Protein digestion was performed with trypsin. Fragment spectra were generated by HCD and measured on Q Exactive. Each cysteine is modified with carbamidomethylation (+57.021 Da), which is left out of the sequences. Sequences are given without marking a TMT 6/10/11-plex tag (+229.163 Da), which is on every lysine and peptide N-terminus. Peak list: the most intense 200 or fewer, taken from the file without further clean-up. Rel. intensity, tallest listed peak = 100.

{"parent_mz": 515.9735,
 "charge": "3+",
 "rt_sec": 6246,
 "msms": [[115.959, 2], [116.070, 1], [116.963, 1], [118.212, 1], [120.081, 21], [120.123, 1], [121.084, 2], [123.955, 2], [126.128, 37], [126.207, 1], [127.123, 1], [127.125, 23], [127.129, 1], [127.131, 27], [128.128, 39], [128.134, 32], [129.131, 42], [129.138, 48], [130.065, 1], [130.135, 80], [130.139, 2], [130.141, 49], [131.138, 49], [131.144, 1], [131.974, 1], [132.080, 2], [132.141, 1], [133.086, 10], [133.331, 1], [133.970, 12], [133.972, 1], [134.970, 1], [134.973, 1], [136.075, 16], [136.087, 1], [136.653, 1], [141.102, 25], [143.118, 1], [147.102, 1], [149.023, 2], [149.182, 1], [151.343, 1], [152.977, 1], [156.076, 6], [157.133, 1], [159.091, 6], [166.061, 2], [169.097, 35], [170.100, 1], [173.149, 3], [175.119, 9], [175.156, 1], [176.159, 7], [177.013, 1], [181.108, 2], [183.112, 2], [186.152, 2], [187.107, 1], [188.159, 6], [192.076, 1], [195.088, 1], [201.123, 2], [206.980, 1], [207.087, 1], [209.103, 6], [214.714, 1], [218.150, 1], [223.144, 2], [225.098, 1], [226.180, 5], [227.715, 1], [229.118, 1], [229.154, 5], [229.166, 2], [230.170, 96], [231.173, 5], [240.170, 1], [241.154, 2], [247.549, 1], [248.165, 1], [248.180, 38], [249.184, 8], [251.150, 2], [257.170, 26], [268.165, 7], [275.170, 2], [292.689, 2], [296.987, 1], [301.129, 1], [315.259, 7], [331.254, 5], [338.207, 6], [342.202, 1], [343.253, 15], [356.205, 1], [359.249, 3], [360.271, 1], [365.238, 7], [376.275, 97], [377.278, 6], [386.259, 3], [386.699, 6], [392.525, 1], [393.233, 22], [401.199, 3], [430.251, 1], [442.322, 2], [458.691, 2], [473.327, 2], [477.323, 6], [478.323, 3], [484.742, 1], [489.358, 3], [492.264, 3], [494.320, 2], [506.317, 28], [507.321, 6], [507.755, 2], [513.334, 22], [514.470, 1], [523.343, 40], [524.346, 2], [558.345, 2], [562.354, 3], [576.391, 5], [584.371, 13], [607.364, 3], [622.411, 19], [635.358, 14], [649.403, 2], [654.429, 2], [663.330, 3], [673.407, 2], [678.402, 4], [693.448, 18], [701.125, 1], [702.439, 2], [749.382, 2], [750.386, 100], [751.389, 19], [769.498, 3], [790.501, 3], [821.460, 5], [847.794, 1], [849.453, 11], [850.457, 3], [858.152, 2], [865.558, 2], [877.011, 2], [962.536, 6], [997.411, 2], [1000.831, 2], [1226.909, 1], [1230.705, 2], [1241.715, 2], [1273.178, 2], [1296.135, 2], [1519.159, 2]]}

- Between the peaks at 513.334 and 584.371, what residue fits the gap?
  Subtraction gives 71.037, which matches the residue mass of alanine (A) (71.037).

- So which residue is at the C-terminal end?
  Lysine (K)

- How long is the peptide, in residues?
  Its length is 9 residues.

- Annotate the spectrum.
  376.275 y1+, 513.334 y2+, 257.170 y2++, 584.371 y3+, 292.689 y3++, 393.233 b1+, 506.317 b2+, 635.358 b3+, 750.386 b4+, 849.453 b5+, 962.536 b6+, 359.249 y1-NH3+, 365.238 a1+, 607.364 a3+, 821.460 a5+, 181.108 internal AH-CO, 209.103 internal AH, 136.075 Y immonium, 230.170 whole tag, 126.128 reporter, 127.123 reporter, 127.125 reporter, 127.129 reporter, 127.131 reporter, 128.128 reporter, 128.134 reporter, 129.131 reporter, 129.138 reporter, 130.135 reporter, 130.139 reporter, 130.141 reporter, 131.138 reporter, 131.144 reporter, 231.173 whole tag isotope, 377.278 y1+ isotope, 507.321 b2+ isotope, 751.389 b4+ isotope, 850.457 b5+ isotope

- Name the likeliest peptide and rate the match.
  YLEDVIAHK
P(correct): 99%